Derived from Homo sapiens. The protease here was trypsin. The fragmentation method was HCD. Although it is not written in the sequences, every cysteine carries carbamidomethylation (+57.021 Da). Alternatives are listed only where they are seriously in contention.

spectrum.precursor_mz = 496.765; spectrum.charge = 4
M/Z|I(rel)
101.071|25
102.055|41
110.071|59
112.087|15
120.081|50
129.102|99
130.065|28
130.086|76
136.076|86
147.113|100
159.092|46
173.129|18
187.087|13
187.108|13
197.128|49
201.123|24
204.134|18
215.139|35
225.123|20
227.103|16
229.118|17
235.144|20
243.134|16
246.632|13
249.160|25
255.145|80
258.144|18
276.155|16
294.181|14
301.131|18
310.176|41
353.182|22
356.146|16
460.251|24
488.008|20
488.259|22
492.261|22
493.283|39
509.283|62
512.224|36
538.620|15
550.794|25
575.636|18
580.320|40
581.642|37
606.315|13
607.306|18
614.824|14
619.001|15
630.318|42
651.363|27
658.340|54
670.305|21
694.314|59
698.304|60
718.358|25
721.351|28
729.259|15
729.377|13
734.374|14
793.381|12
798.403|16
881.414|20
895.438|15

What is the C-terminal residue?
Residue: lysine (K).

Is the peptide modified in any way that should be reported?
No modifications to list.

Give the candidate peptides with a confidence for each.
1) ELQRAASQDHVRGFLEK - very high, 99%

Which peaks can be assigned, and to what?
147.113 → y1
129.102 → y1-H2O
255.145 → b4-H2O++
130.086 → y1-NH3
509.283 → b4-H2O
110.071 → H immonium
658.340 → y11++
120.081 → F immonium
102.055 → a1
580.320 → b5-H2O
493.283 → y8++
215.139 → a2
101.071 → Q immonium
550.794 → y9++
353.182 → b3-H2O
492.261 → parent-H2O++++
225.123 → b2-H2O
258.144 → y2-H2O
276.155 → y2
798.403 → b14++
243.134 → b2
538.620 → y14+++
619.001 → y16+++
112.087 → R-NH3 immonium
614.824 → y10++
729.377 → y13++
606.315 → y10-NH3++

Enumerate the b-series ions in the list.
b2 and b14.

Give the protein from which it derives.
Nitric oxide synthase-interacting protein (NOSIP, Q9Y314), residues 101 to 117.

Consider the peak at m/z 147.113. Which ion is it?
That peak, m/z 147.113, is y1: the last residue (K), charge 1+.

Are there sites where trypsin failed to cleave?
Yes: after R4 and R12 (2 in all).